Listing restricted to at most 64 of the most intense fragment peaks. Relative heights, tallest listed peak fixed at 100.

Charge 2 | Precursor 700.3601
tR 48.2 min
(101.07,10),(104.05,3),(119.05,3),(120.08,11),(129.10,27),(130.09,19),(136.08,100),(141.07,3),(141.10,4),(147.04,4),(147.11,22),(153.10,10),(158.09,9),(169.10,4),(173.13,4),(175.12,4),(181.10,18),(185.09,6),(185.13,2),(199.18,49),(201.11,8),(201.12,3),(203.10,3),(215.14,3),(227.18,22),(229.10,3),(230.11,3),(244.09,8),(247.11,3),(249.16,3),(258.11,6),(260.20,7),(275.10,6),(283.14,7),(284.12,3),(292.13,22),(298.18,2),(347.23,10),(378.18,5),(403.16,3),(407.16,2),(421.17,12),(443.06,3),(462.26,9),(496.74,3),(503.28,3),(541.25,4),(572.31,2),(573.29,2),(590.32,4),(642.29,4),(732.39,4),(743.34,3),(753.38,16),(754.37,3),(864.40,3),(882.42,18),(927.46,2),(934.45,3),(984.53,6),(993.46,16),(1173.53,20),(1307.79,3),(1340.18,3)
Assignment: LLYQEYQDSLK
Confidence: very high, 99%
PTMs: none
Formula: C64H98N14O21
Mass error: +1.8 ppm
Matched intensity: 71%
Fragment annotation: y1 = 147.11, y2 = 260.20, y3 = 347.23, y4 = 462.26, y5 = 590.32, y6 = 753.38, y7 = 882.42, y9 = 1173.53, b2 = 227.18, y1-H2O = 129.10, y1-NH3 = 130.09, y5-H2O = 572.31, y5-NH3 = 573.29, y7-H2O = 864.40, y8-NH3 = 993.46, y8-H2O++ = 496.74, a2 = 199.18, SL-CO internal = 173.13, SL internal = 201.12, QE-CO internal = 230.11, QD internal = 244.09, QE internal = 258.11, YQ internal = 292.13, YQE-H2O internal = 403.16, YQE internal = 421.17, imm. Q = 101.07, imm. Y = 136.08

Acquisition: Sample details: material: cell pellet. enzyme=trypsin. What were the spectra measured on? Q Exactive.